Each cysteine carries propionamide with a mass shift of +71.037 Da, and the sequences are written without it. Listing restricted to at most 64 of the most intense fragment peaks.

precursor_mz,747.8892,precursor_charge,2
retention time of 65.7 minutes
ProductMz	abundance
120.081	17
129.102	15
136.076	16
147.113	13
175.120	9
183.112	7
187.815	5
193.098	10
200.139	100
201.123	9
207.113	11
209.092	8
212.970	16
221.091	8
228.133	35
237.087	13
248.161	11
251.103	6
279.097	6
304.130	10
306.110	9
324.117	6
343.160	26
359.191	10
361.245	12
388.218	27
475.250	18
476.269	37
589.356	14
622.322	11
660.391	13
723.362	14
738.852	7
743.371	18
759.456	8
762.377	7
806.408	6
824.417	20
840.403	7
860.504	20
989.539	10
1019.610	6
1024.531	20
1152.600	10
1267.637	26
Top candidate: NIDYETVAIN[Deamidated]LTK
Match confidence: very strong, 99%
Chemical formula: C66H107N15O24 | Calculated mass: 1493.7613 Da | Intensity explained: 58% | Backbone bonds with an ion: 11 of 12 | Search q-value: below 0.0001 | Observed mass: 1493.764 Da | Residues the ladder does not order: N1-I2
Fragment ions:
147.113	y1 +K
248.161	y2 +T
361.245	y3 +L
476.269	y4 +N[Deamidated]
589.356	y5 +I
660.391	y6 +A
759.456	y7 +V
860.504	y8 +T
989.539	y9 +E
1152.600	y10 +Y
1267.637	y11 +D
228.133	b2 +NI
343.160	b3 +D
129.102	y1-H2O
200.139	a2
183.112	int(TV-H2O)
201.123	int(TV)
251.103	int(DY-CO)
279.097	int(DY)
136.076	immonium Y

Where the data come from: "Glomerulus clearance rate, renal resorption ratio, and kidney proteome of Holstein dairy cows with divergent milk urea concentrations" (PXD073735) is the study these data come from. The sample was obtained from Bos taurus. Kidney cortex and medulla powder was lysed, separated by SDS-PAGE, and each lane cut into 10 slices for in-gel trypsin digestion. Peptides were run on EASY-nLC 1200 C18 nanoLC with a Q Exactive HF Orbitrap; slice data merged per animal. Conditions of this sample: strain: German Holstein; material: kidney cortex and medulla; medium: total mixed ration, 15% crude protein. The sample was digested using trypsin. The mass spectrometer was Q Exactive HF.